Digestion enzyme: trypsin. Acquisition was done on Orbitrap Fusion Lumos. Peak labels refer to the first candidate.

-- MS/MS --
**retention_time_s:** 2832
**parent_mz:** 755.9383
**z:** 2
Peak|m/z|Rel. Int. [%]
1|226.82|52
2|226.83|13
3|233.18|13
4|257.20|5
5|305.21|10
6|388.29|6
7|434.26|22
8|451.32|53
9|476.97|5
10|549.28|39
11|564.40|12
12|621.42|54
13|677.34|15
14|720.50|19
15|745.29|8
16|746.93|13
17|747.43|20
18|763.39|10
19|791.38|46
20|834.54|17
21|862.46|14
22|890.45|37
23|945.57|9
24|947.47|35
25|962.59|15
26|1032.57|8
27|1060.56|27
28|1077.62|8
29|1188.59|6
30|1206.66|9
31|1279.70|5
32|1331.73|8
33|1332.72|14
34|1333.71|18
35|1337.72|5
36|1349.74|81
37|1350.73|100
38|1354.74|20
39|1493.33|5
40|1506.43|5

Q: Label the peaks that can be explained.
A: 451.32 [y1], 564.40 [y2], 621.42 [y3], 720.50 [y4], 834.54 [y5], 962.59 [y6], 1077.62 [y7], 434.26 [b1], 549.28 [b2], 677.34 [b3], 791.38 [b4], 890.45 [b5], 947.47 [b6], 1060.56 [b7], 945.57 [y6-NH3], 763.39 [a4], 862.46 [a5], 1032.57 [a7], 746.93 [p-H2O(2+)], 747.43 [p-NH3(2+)], 305.21 [intact tag]

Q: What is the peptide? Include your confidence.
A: {"[TMTpro]-EDQNVGIK[TMTpro]": "99%"}

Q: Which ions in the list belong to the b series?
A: b1, b2, b3, b4, b5, b6 and b7.

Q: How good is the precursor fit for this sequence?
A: The mass error is -1.8 ppm, as the calculated m/z is 755.9397.

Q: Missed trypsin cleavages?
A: Count: 0.

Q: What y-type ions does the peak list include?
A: y1, y2, y3, y4, y5, y6 and y7.